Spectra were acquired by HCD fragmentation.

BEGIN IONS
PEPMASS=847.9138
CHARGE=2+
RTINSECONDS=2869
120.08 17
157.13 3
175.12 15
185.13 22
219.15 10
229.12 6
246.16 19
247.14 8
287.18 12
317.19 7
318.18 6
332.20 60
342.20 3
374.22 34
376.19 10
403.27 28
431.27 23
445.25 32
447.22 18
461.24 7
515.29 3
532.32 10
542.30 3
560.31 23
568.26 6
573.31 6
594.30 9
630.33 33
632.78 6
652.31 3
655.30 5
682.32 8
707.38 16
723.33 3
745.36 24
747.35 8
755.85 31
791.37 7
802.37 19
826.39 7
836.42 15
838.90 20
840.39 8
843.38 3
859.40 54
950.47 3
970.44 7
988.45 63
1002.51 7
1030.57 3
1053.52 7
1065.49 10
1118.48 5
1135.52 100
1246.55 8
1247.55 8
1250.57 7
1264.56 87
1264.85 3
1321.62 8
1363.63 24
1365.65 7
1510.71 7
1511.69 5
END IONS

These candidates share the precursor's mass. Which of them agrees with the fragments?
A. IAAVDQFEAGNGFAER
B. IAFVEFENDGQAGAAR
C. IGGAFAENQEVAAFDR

IAFVEFENDGQAGAAR, option B. b and y ions matched: 5 for A, 28 for B and 2 for C.

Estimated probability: 99%
Peaks accounted for:
mz,ion
120.08,immonium F
157.13,a2
175.12,y1
185.13,b2
219.15,int. FV-CO
229.12,int. VE
246.16,y2
247.14,int. FV
317.19,y3
318.18,int. AFV
332.20,b3
374.22,y4
376.19,int. FVE
403.27,a4
431.27,b4
445.25,y5
447.22,int. AFVE
532.32,a5
542.30,b5-H2O
560.31,b5
568.26,y11^2
573.31,y6
630.33,y7
632.78,y12^2
682.32,y13^2
707.38,b6
745.36,y8
755.85,y14^2
791.37,y15^2
836.42,b7
838.90,parent-H2O^2
859.40,y9
970.44,y10-H2O
988.45,y10
1065.49,b9
1135.52,y11
1246.55,y12-H2O
1250.57,b11
1264.56,y12
1321.62,b12
1363.63,y13
1510.71,y14